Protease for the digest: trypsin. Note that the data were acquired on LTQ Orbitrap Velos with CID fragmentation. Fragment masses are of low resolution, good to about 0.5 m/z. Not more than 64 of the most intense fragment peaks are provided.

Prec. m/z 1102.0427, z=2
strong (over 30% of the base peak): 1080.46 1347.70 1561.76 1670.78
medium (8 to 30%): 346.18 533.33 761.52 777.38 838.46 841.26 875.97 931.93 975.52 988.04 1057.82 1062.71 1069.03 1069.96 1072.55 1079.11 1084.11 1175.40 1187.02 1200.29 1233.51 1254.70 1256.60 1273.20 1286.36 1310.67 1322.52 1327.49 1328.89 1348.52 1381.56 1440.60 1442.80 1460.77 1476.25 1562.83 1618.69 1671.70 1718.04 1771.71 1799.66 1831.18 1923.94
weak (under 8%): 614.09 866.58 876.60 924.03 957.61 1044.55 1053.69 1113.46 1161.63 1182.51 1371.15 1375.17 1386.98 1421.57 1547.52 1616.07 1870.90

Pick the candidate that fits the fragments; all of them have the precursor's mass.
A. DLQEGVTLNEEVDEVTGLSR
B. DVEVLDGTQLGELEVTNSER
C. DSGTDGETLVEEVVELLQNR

DLQEGVTLNEEVDEVTGLSR, labeled A.

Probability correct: 99%
Peak annotations:
y5 533.33
y7 761.52
b8-H2O 838.46
y8 876.60
y17²⁺ 924.03
y9-H2O 957.61
y9 975.52
y18²⁺ 988.04
y19²⁺ 1044.55
y11 1233.51
b12-NH3 1310.67
b12 1327.49
y12 1347.70
y12 isotope 1348.52
b13 or y13-H2O 1442.80
y13 1460.77
y14 1561.76
y14 isotope 1562.83
b15 1670.78
b15 isotope 1671.70
y16 1718.04
b16 1771.71
b18-H2O 1923.94